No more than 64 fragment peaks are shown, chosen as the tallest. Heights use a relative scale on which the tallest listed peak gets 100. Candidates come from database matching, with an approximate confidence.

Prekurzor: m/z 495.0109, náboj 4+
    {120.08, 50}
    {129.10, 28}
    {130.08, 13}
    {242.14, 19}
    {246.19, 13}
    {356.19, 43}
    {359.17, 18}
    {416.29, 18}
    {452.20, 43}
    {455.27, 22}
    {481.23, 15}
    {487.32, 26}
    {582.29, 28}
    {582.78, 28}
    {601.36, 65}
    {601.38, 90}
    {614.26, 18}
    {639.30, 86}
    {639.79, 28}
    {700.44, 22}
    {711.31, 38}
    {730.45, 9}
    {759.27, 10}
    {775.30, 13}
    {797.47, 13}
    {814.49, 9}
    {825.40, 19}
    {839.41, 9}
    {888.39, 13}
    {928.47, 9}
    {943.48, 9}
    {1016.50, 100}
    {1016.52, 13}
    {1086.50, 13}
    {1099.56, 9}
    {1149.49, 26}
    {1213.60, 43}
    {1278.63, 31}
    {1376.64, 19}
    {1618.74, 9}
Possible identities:
1) KPGM(ox)DRSDLFNVNAGIVK (confidence 0.85)
Modified residues: oxidation on M4; Molecular formula: C85H141N25O27S; Precursor mass error: -0.2 ppm; Explained intensity: 55%; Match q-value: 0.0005; Source protein: Malate dehydrogenase (mdh, P61891); Location: 82-99; Order taken from the database: K1-D8, I16-K18
Identified fragments:
ion	m/z
y4	416.29
y5	487.32
y6	601.36
y7	700.44
y8	814.49
b8²⁺	452.20
b9	1016.50
b11²⁺	639.30
b12	1376.64
b15	1618.74
y1-H2O	129.10
y1-NH3	130.08
y8-NH3	797.47
y15-NH3²⁺	839.41
b11-CH4SO	1213.60
NAGI internal	356.19
Imm-F	120.08

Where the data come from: Digestion enzyme: trypsin. What were the spectra measured on? TripleTOF 5600.